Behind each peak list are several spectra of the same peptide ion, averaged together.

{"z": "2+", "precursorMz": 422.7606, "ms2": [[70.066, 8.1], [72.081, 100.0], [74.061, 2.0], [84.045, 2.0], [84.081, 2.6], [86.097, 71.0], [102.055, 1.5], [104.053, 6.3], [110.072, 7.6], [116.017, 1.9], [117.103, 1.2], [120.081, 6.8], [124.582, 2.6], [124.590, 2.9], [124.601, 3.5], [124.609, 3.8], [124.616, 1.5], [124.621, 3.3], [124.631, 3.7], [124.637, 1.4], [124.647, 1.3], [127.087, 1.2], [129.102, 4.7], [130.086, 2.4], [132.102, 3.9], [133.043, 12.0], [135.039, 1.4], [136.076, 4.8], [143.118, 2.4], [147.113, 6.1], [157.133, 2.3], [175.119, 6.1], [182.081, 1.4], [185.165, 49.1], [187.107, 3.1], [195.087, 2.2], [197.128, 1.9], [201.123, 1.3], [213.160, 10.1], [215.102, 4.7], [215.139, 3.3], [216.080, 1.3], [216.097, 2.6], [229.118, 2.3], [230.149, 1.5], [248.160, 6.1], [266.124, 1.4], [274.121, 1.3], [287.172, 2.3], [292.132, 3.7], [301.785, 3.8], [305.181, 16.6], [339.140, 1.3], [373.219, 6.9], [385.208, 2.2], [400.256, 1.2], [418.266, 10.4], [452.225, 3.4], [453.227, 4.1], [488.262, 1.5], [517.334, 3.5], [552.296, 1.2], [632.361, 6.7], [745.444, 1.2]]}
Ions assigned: y(1) = 147.113; y(2) = 248.160; y(3) = 305.181; y(4) = 418.266; y(5) = 517.334; y(6) = 632.361; y(7) = 745.444; b(2) = 213.160; y(1)-18 = 129.102; y(1)-17 = 130.086; y(2)-18 = 230.149; y(3)-18 = 287.172; y(4)-18 = 400.256; y(4)-17^2+ = 201.123; a(2) = 185.165; internal DV-28 = 187.107; internal DV = 215.102; internal LD = 229.118; internal DVLG = 385.208; imm(V) = 72.081; imm(T) = 74.061; imm(K-17) = 84.081; imm(L/I) = 86.097
Assignment: VLDVLGTK, probability 99%
PTMs: none | Intensity explained: 70% | Organism: Escherichia coli

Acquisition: The analysed material came from Escherichia coli. MS/MS fragmentation: HCD.